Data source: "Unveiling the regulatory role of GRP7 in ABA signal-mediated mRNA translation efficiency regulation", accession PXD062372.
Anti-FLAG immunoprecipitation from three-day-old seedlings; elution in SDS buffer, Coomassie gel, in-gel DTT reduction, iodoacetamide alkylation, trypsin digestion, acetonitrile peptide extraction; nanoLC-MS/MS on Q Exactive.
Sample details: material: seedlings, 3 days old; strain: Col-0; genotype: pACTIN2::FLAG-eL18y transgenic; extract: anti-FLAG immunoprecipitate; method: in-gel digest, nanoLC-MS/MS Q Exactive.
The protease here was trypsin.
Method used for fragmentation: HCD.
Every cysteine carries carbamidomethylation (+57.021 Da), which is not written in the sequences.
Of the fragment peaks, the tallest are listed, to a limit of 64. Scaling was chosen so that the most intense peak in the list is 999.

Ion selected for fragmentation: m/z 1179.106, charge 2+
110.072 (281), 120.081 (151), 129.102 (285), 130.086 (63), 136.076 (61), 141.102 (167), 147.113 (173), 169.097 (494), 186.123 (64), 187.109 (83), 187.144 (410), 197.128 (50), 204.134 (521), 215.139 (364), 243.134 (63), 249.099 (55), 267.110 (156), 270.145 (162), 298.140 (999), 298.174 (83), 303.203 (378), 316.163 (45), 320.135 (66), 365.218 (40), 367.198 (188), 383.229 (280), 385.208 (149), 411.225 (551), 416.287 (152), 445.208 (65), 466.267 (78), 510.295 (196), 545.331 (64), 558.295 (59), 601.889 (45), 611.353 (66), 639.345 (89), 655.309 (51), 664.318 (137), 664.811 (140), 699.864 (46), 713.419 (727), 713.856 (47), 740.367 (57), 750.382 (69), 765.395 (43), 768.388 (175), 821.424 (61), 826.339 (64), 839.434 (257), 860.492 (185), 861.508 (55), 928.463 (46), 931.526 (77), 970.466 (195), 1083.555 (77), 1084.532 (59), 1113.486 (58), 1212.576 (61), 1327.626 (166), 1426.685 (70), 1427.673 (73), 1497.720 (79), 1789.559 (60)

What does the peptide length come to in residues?
The peptide is 22 residues long.

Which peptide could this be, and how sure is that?
TLTSVHEAMLEDVAFPAEIVGK (99%)

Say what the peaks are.
147.11 = y1; 204.13 = y2; 303.20 = y3; 416.29 = y4; 545.33 = y5; 713.42 = y7; 860.49 = y8; 931.53 = y9; 928.46 = y17²⁺; 215.14 = b2; 639.35 = b6; 768.39 = b7; 839.43 = b8; 970.47 = b9; 1083.56 = b10; 1212.58 = b11; 1327.63 = b12; 664.32 = b12²⁺; 1426.69 = b13; 713.86 = b13²⁺; 1497.72 = b14; 129.10 = y1-H2O; 130.09 = y1-NH3; 186.12 = y2-H2O; 187.11 = y2-NH3; 197.13 = b2-H2O; 298.17 = b3-H2O; 385.21 = b4-H2O; 750.38 = b7-H2O; 821.42 = b8-H2O; 655.31 = b12-H2O²⁺; 740.37 = b14-H2O²⁺; 187.14 = a2; 611.35 = a6; 141.10 = internal PA-CO; 169.10 = internal PA; 243.13 = internal LE; 249.10 = internal HE-H2O; 267.11 = internal HE; 298.14 = internal PAE; 411.23 = internal PAEI; 445.21 = internal EAML; 510.30 = internal PAEIV; 110.07 = H immonium; 120.08 = F immonium

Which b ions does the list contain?
b2, b6, b7, b8, b9, b10, b11, b12, b13 and b14.

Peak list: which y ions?
y1, y2, y3, y4, y5, y7, y8, y9 and y17.